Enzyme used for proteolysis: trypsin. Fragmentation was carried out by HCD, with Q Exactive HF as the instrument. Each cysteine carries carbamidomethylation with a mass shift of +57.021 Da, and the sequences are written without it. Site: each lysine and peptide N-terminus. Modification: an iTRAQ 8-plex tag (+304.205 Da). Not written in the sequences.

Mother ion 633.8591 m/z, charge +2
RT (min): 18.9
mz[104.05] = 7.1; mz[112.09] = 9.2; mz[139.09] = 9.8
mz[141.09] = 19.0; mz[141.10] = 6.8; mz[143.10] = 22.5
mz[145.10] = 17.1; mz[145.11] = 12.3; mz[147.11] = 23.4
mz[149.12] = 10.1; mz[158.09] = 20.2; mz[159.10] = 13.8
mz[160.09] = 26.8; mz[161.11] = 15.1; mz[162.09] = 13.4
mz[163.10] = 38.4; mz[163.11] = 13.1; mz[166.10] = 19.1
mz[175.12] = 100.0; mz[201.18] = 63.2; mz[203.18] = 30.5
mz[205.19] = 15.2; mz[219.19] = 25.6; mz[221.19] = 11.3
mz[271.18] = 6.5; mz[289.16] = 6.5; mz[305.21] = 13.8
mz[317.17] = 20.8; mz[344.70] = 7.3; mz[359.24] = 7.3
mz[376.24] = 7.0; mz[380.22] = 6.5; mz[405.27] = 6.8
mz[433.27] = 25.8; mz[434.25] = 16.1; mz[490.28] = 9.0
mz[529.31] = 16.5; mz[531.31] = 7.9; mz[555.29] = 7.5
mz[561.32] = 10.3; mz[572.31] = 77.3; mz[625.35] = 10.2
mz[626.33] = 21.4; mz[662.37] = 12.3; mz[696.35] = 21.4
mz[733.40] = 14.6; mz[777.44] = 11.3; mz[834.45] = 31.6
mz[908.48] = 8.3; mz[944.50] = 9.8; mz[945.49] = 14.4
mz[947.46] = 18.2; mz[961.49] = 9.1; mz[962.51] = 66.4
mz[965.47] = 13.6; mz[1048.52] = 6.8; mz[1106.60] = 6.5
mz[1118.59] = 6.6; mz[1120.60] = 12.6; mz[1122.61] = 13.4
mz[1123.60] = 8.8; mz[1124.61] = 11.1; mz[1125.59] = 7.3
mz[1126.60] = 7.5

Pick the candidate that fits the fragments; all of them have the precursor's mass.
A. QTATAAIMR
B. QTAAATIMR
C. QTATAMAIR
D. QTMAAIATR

The answer is QTATAMAIR, option C.

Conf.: firm, 99%
Labelled peaks:
M immonium 104.05
R-NH3 immonium 112.09
y1-NH3+ 158.09
y1+ 175.12
y2-NH3+ 271.18
intact tag 305.21
y3+ 359.24
a1+ 405.27
b1+ 433.27
y4+ 490.28
y5+ 561.32
precursor-NH3++ 625.35
y6+ 662.37
y7+ 733.40
b5+ 777.44
y8+ 834.45
b6+ 908.48
b7-NH3+ 962.51